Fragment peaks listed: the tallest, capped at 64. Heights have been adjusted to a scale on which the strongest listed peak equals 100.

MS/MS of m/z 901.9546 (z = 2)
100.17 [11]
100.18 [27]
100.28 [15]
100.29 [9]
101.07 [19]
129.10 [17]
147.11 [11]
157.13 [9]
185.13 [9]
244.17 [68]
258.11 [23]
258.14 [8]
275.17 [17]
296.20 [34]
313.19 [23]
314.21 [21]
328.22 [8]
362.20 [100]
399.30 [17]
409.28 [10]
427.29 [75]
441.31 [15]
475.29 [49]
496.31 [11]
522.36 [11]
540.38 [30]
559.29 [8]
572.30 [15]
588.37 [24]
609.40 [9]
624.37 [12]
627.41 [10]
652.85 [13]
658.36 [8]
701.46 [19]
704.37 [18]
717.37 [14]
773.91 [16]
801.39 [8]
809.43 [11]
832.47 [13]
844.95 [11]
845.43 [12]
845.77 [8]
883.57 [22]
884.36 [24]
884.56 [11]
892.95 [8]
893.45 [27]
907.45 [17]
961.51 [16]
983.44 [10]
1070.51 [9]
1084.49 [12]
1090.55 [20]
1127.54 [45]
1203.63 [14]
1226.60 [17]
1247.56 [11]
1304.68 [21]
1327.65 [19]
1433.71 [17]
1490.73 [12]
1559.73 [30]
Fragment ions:
  147.11 y1
  244.17 y2
  907.45 y8
  1070.51 y9
  1127.54 y10
  1226.60 y11
  1327.65 y12
  1490.73 y13
  185.13 b2
  313.19 b3
  1559.73 b14
  129.10 y1-18
  559.29 b5-18
  658.36 b6-18
  157.13 a2
  892.95 prec-18^2
  258.11 GEA internal
  258.14 TVG internal
  101.07 immonium Q
Sequences that fit: {"ALQYTVGYGEAKYDPK": "99%"}
Modifications: none
Elemental formula: C83H123N19O26
Monoisotopic mass: 1801.8887 Da
Precursor error: +3.3 ppm
Matched intensity: 29%
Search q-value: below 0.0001
Protein: PDZ domain-containing protein (Amuc_2107, B2UPN8)
Protein positions: 553-568
Neutral mass: 1801.895 Da

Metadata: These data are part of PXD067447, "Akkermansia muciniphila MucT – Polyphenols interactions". The sample was sourced from Akkermansia muciniphila ATCC BAA-835. Sample details: strain: MucT (ATCC BAA-835); material: cells; medium: basal medium; treatment: vehicle control; time: 12 h. The sample was digested using trypsin. Instrument and fragmentation method: Orbitrap Exploris 480, HCD.